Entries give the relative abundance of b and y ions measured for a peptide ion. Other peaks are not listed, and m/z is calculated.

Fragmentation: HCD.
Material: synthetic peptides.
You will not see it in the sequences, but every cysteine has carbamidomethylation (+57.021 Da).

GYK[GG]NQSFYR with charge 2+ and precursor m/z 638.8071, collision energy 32
(175.119 14%) "y1"
(221.092 3%) "b2"
(338.182 15%) "y2"
(463.230 34%) "b3"
(485.251 17%) "y3"
(528.765 16%) "y7++"
(572.283 38%) "y4"
(577.273 2%) "b4"
(610.296 8%) "y8++"
(700.341 33%) "y5"
(705.331 2%) "b5"
(814.384 100%) "y6"
(1056.522 27%) "y7"

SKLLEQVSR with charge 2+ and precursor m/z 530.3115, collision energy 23
(175.119 3%) "y1"
(216.134 51%) "b2"
(262.151 5%) "y2"
(329.218 20%) "b3"
(361.219 4%) "y3"
(422.748 3%) "y7++"
(442.302 15%) "b4"
(486.795 6%) "y8++"
(489.278 18%) "y4"
(571.345 10%) "b5"
(618.321 35%) "y5"
(699.404 4%) "b6"
(731.405 55%) "y6"
(798.472 4%) "b7"
(844.489 100%) "y7"
(885.504 2%) "b8"

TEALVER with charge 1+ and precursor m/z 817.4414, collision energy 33
(175.119 100%) "y1"
(231.098 21%) "b2"
(302.135 90%) "b3"
(304.162 13%) "y2"
(403.230 9%) "y3"
(415.219 60%) "b4"
(514.287 15%) "b5"
(516.314 9%) "y4"
(587.351 93%) "y5"
(716.394 5%) "y6"

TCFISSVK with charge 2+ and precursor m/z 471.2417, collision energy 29
(147.113 12%) "y1"
(246.181 6%) "y2"
(262.086 51%) "b2"
(333.213 9%) "y3"
(409.154 9%) "b3"
(420.245 36%) "y4"
(420.718 23%) "y7++"
(522.238 1%) "b4"
(533.329 34%) "y5"
(680.398 100%) "y6"
(840.428 14%) "y7"

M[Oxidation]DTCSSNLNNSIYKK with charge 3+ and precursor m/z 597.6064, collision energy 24
(147.113 7%) "y1"
(263.070 52%) "b2"
(275.208 5%) "y2"
(364.117 12%) "b3"
(433.740 7%) "y7++"
(438.271 7%) "y3"
(490.282 10%) "y8++"
(524.148 2%) "b4"
(547.304 12%) "y9++"
(551.355 2%) "y4"
(590.820 31%) "y10++"
(611.180 2%) "b5"
(634.336 62%) "y11++"
(638.387 7%) "y5"
(714.351 67%) "y12++"
(752.430 12%) "y6"
(764.875 100%) "y13++"
(812.255 7%) "b7"
(822.388 40%) "y14++"
(866.473 17%) "y7"
(925.339 2%) "b8"
(979.557 5%) "y8"

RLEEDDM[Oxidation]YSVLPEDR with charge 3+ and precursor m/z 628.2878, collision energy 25
(175.119 6%) "y1"
(258.624 20%) "y4++"
(290.146 6%) "y2"
(315.166 9%) "y5++"
(379.669 3%) "b6++"
(399.235 4%) "b3"
(419.188 3%) "y3"
(453.187 18%) "b7++"
(489.748 2%) "y8++"
(516.241 100%) "y4"
(528.278 1%) "b4"
(534.719 6%) "b8++"
(578.235 20%) "b9++"
(629.325 52%) "y5"
(643.305 4%) "b5"
(728.394 32%) "y6"
(758.332 20%) "b6"
(815.426 31%) "y7"
(905.367 44%) "b7"
(978.489 10%) "y8"
(1068.430 11%) "b8"
(1155.462 10%) "b9"
(1254.531 22%) "b10"

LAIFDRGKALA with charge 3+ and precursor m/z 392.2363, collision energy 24
(185.128 24%) "b2"
(203.139 6%) "y2"
(274.176 1%) "y3"
(308.200 2%) "y6++"
(365.714 1%) "y7++"
(439.248 26%) "y8++"
(451.266 13%) "b8++"
(486.785 11%) "b9++"
(495.790 100%) "y9++"
(531.309 95%) "y10++"
(730.421 3%) "y7"
(877.489 8%) "y8"

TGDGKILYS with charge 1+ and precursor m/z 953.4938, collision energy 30
(159.076 3%) "b2"
(269.113 2%) "y2"
(274.103 8%) "b3"
(331.125 18%) "b4"
(459.220 59%) "b5"
(572.304 100%) "b6"
(680.398 4%) "y6"
(685.388 65%) "b7"
(848.451 36%) "b8"

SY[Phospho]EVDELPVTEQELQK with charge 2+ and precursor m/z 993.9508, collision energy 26
(147.113 2%) "y1"
(331.069 6%) "b2"
(388.255 1%) "y3"
(460.112 23%) "b3"
(517.298 2%) "y4"
(559.180 13%) "b4"
(645.357 4%) "y5"
(674.207 8%) "b5"
(774.399 4%) "y6"
(803.250 13%) "b6"
(875.447 10%) "y7"
(916.334 15%) "b7"
(1071.568 100%) "y9"
(1112.455 2%) "b9"
(1184.652 18%) "y10"
(1313.695 7%) "y11"
(1428.722 11%) "y12"
(1527.790 4%) "y13"

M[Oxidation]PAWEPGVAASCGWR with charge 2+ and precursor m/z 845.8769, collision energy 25
(175.119 3%) "y1"
(245.095 17%) "b2"
(316.133 17%) "b3"
(502.212 14%) "b4"
(530.753 12%) "y10++"
(631.254 30%) "b5"
(665.282 4%) "y5"
(688.314 3%) "y12++"
(723.833 1%) "y13++"
(736.320 6%) "y6"
(772.359 6%) "y14++"
(807.357 13%) "y7"
(884.397 3%) "b8"
(906.425 3%) "y8"
(963.447 4%) "y9"
(1060.499 100%) "y10"
(1189.542 29%) "y11"
(1375.621 27%) "y12"
(1446.658 5%) "y13"

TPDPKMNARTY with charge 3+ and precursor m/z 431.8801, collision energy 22
(199.108 7%) "b2"
(314.135 17%) "b3"
(442.226 3%) "y7++"
(490.753 100%) "y8++"
(510.267 3%) "y4"
(548.266 30%) "y9++"
(596.793 46%) "y10++"
(624.310 4%) "y5"
(755.350 4%) "y6"

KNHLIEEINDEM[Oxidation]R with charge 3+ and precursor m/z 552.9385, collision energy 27
(175.119 5%) "y1"
(247.148 2%) "b4++"
(283.616 2%) "y4++"
(303.690 2%) "b5++"
(322.154 9%) "y2"
(340.637 8%) "y5++"
(368.211 6%) "b6++"
(380.204 9%) "b3"
(397.179 7%) "y6++"
(432.732 24%) "b7++"
(451.197 16%) "y3"
(489.274 7%) "b8++"
(493.288 10%) "b4"
(546.296 3%) "b9++"
(566.224 40%) "y4"
(603.809 1%) "b10++"
(606.372 16%) "b5"
(680.267 100%) "y5"
(707.835 1%) "y11++"
(735.415 20%) "b6"
(793.351 15%) "y6"
(864.457 81%) "b7"
(922.393 5%) "y7"
(977.541 13%) "b8"
(1051.436 3%) "y8"

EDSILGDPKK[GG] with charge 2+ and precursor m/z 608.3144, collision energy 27
(245.077 8%) "b2"
(261.156 8%) "y1"
(332.109 26%) "b3"
(386.222 2%) "y6++"
(389.251 3%) "y2"
(445.193 18%) "b4"
(486.303 100%) "y3"
(558.277 6%) "b5"
(601.330 9%) "y4"
(658.352 73%) "y5"
(730.325 3%) "b7"
(771.436 77%) "y6"
(884.520 8%) "y7"
(971.552 8%) "y8"

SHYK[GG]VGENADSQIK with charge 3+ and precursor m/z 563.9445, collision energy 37
(147.113 24%) "y1"
(225.098 100%) "b2"
(260.197 20%) "y2"
(315.653 3%) "b4++"
(365.188 2%) "b5++"
(388.162 43%) "b3"
(388.255 4%) "y3"
(458.220 3%) "b7++"
(475.287 39%) "y4"
(515.241 5%) "b8++"
(590.314 45%) "y5"
(608.273 3%) "b10++"
(630.299 16%) "b4"
(661.352 39%) "y6"
(729.368 10%) "b5"
(775.394 29%) "y7"
(786.389 5%) "b6"
(904.437 6%) "y8"
(915.432 11%) "b7"
(961.458 19%) "y9"
(1060.527 12%) "y10"